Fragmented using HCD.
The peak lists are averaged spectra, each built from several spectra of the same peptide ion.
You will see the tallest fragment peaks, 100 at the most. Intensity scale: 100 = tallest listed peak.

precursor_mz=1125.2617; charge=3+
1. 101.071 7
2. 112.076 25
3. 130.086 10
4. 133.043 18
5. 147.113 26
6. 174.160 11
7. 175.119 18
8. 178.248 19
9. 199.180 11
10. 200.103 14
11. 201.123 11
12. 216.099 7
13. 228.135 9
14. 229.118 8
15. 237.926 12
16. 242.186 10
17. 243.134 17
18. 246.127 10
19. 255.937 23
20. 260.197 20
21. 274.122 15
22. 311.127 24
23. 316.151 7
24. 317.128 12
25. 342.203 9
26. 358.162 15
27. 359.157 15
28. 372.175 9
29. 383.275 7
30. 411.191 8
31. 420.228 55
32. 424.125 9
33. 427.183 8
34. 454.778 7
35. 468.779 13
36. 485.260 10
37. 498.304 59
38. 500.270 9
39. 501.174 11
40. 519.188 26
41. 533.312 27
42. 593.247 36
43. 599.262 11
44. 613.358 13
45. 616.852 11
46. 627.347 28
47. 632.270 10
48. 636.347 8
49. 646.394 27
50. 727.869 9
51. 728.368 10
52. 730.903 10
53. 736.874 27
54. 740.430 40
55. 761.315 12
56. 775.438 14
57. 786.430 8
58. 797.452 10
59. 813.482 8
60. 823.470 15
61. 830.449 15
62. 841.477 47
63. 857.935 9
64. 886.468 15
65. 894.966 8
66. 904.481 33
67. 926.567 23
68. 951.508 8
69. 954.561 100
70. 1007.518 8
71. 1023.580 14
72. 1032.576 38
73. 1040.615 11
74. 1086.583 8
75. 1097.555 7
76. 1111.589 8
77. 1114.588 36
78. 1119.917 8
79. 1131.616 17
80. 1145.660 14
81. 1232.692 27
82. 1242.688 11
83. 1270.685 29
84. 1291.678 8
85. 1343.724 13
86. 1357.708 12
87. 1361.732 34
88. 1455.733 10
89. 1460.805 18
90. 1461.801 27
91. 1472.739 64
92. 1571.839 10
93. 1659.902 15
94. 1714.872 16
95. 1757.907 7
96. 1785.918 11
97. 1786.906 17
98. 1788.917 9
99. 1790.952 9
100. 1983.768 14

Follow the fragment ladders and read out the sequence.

Precursor record: m/z 1125.2617 | charge 3+ | neutral mass 3372.763 Da.

The y series is read from the C-terminus and starts from water plus a proton (19.018):
y1 147.113: +128.095 = K
y2 260.197: +113.084 = L/I
y? 420.228: +160.031 = a gap, perhaps C + G
y? 533.312: +113.084 = L/I
y? 646.394: +113.082 = L/I
y? 775.438: +129.044 = E
y? 904.481: +129.043 = E
y? 1032.576: +128.095 = K
y? 1145.660: +113.084 = L/I
y? 1232.692: +87.032 = S
y? 1361.732: +129.040 = E
y? 1460.805: +99.073 = V
y? 1659.902: +199.097 = a gap, perhaps A + Q
Last y -> MH+ (whole peptide): 1713.87 = a stretch that the mass alone does not identify

The b-ion series, read from the N-terminus, with a start of 1.007 (one proton):
b? 383.275: +382.268 = a stretch that the mass alone does not identify
b? 498.304: +115.029 = D
b? 627.347: +129.043 = E
b? 740.430: +113.083 = L/I
b? 841.477: +101.047 = T
b? 954.561: +113.084 = L/I
b? 1114.588: +160.027 = a gap, perhaps C + G
b? 1270.685: +156.097 = R
b? 1472.739: +202.054 = a gap, perhaps D + S
b? 1714.872: +242.133 = a gap, perhaps E + L/I, or K + N
b? 1785.918: +71.046 = A

Across the two ladders, b 1785.918 to the complement of y 1460.805: 128.05 = Q

Putting the steps together: <382.268>DELTL<160.027>R<202.054><242.133>AQVESLKEELL<160.031>LK. This is not a full sequence. Any L could be I.

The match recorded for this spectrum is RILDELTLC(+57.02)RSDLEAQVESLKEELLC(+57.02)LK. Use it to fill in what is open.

- RIL: calculated 382.269, observed 382.268
- C(+57.02): calculated 160.031, observed 160.027
- SD: calculated 202.059, observed 202.054
- LE: calculated 242.127, observed 242.133
- C(+57.02): calculated 160.031, observed 160.031
The whole peptide comes to 3372.763 Da, against 3372.763 measured.

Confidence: 99%
Matched peaks:
ion	m/z
y1	147.113
y2	260.197
y3	420.228
y4	533.312
y5	646.394
y6	775.438
y7	904.481
y8	1032.576
y9	1145.660
y10	1232.692
y10^2+	616.852
y11	1361.732
y12	1460.805
y12^2+	730.903
y14	1659.902
y14^2+	830.449
y15^2+	894.966
y16^2+	951.508
b3	383.275
b4	498.304
b5	627.347
b6	740.430
b7	841.477
b8	954.561
b9	1114.588
b10	1270.685
b12	1472.739
b12^2+	736.874
b14	1714.872
b14^2+	857.935
b15	1785.918
y1-NH3	130.086
y2-H2O	242.186
y7-H2O	886.468
y11-H2O	1343.724
y13-NH3	1571.839
y13-NH3^2+	786.430
b7-H2O	823.470
b8-H2O^2+	468.779
b9-NH3	1097.555
b12-NH3	1455.733
b12-H2O^2+	727.869
b12-NH3^2+	728.368
a7	813.482
a8	926.567
a9	1086.583
a10	1242.688
a15	1757.907
int AQ	200.103
int SL	201.123
int QV	228.135
int LD	229.118
int EL	243.134
int LC(+57.02)-CO	246.127
int LC(+57.02)	274.122
int SDL	316.151
int ILD	342.203
int LDE	358.162
int EEL	372.175
int EELL	485.260
int LKEE	500.270
imm Q	101.071
imm C(cam)	133.043
y12 isotope	1461.801
b15 isotope	1786.906